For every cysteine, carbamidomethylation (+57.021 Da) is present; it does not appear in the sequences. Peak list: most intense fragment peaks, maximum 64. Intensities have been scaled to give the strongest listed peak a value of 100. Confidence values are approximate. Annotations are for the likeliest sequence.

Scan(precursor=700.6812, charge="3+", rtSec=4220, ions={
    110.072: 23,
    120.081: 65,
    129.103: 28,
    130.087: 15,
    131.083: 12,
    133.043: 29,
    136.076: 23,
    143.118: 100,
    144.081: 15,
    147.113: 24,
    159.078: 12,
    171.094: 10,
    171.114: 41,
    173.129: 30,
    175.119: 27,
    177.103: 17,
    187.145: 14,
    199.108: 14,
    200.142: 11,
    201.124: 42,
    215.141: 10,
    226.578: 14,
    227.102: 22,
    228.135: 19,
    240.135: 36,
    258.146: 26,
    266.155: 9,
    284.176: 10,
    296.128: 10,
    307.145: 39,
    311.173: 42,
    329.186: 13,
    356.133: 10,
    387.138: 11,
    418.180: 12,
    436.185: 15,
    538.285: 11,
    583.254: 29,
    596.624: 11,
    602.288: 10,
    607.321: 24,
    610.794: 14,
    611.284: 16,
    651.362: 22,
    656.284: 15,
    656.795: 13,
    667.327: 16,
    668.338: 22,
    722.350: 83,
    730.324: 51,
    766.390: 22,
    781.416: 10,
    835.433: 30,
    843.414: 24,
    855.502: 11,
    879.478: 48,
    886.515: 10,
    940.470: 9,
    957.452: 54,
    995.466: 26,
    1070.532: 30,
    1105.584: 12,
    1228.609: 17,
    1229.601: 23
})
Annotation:
110.072	immonium H
120.081	immonium F
133.043	immonium C(cam)
175.119	y1
201.124	a2
607.321	y5
611.284	y10 2+
651.362	internal PVHGFL
722.350	y6
766.390	b7
835.433	y7
879.478	b8
995.466	y8
Sequences that fit:
1. DLPVHGFLPECLN[Deamidated]GEFVR - 90%
Modified residues: deamidation on N13 | Chemical formula: C95H142N24O28S | Monoisotopic mass: 2099.0146 Da | Mass error: +3.4 ppm | Backbone bonds with an ion: 7 of 17 | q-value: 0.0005 | Residues whose order the peaks leave open: D1-F7, P9-E10, G14-V17

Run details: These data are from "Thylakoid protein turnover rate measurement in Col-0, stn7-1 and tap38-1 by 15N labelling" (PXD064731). The specimen is from Arabidopsis thaliana. The sample: strain: Col-0; genotype: wild type; treatment: 15N metabolic labelling. Digestion protease: trypsin. MS instrument: Orbitrap Exploris 240 | fragmentation: HCD.